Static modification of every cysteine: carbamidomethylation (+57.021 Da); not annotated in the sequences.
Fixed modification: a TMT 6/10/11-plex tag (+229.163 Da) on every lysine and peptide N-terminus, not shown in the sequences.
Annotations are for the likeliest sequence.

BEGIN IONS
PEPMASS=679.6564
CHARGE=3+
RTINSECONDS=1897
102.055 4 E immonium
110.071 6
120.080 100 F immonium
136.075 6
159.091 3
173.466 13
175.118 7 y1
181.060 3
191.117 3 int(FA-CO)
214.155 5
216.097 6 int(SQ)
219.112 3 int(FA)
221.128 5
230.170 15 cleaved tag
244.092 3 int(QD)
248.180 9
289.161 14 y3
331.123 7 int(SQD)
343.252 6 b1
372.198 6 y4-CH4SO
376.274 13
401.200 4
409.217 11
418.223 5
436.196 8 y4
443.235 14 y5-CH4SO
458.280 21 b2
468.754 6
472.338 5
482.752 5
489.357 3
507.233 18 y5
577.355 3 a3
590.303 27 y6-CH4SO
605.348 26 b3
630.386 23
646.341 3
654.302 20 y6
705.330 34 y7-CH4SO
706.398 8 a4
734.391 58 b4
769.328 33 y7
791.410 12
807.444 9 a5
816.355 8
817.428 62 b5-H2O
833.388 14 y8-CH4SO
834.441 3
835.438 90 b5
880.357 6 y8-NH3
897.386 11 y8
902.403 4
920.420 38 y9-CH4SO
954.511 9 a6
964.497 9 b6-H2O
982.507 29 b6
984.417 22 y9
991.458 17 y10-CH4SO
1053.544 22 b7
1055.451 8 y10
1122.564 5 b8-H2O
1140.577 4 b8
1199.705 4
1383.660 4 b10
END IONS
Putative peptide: LDFETFASQDFAM[Oxidation]GGR
Conf.: very high
Calculated monoisotopic mass: 2035.9512 Da; Explained intensity: 83%; Bond coverage: 14 of 15; Source protein: Uncharacterized protein (CTHT_0002710, G0RZE8); Observed mass: 2035.947 Da; Residues the ladder does not order: none

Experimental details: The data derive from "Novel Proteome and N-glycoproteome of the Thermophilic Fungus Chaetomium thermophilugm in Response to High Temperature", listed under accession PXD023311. Sample species: Thermochaetoides thermophila. Experimental condition: strain: CGMCC 3.17990; material: mycelium; medium: CCM medium; time: 3 days growth; temperature: 30, 50 and 55 °C mixed in one TMT set; fraction: 18. Digestion: trypsin. Instrument: Q Exactive Plus; fragmentation: HCD.